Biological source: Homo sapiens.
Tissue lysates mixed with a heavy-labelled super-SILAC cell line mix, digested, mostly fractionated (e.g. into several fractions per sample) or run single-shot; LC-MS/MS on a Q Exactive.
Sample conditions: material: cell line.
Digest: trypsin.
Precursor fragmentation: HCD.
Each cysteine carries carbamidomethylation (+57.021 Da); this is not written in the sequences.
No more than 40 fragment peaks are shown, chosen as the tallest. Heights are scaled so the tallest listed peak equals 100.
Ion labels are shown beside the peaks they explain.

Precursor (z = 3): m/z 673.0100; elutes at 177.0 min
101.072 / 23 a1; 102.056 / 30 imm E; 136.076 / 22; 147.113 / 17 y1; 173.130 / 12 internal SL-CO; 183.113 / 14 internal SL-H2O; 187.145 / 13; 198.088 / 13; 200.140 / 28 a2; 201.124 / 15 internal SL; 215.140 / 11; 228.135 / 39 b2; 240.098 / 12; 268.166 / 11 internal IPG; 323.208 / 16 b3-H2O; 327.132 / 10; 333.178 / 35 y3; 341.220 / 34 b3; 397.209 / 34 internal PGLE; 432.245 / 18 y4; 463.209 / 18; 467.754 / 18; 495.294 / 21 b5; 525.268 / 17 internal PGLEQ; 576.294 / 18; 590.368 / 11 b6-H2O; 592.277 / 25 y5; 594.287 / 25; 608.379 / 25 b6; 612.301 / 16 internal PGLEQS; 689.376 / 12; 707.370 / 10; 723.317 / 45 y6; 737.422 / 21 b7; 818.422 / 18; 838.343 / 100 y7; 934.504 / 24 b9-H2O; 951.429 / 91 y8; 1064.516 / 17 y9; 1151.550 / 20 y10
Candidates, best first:
- QVIPGLEQSLLDMCVGEK selected as M+1: fairly high, 90%
Mods: only the fixed ones
Explained intensity: 79%
Protein match: Peptidyl-prolyl cis-trans isomerase FKBP11 (FKBP11, Q9NYL4)
Position in protein: 91-108
Species: Homo sapiens
Precursor neutral mass: 2016.008 Da (M+1 peak)
Order taken from the database: Q1-V2, P4-G5, G16-E17